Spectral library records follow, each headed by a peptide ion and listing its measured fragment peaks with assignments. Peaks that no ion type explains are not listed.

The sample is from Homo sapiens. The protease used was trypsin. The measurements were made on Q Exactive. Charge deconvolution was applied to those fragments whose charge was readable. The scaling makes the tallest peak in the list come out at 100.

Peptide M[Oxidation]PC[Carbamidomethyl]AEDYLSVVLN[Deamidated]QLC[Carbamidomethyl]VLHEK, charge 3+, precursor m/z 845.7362
181.097	8	b2-CH4SO
187.108	4	int. SV
244.093	8	int. N[Deamidated]Q
251.149	3	int. LH
258.092	3	int. PC[Carbamidomethyl]
258.144	4	y2-H2O
267.108	6	int. HE
276.154	3	y2
357.176	7	int. LN[Deamidated]Q
405.124	3	b3
413.214	25	y3
458.171	4	int. PC[Carbamidomethyl]AE
504.767	5	y8-H2O++
505.261	4	y8-NH3++
526.299	16	y4
573.201	7	int. PC[Carbamidomethyl]AED
605.205	3	b5
625.365	3	y5
720.231	22	b6
785.397	23	y6
865.289	3	b7-H2O
883.296	38	b7
898.479	27	y7
996.384	11	b8
1009.524	6	y8-NH3
1026.546	16	y8
1065.401	41	b9-H2O
1083.411	17	b9
1124.544	4	y9-NH3
1141.569	100	y9
1164.467	14	b10-H2O
1254.653	50	y10
1353.727	24	y11
ID confidence: probable, 95%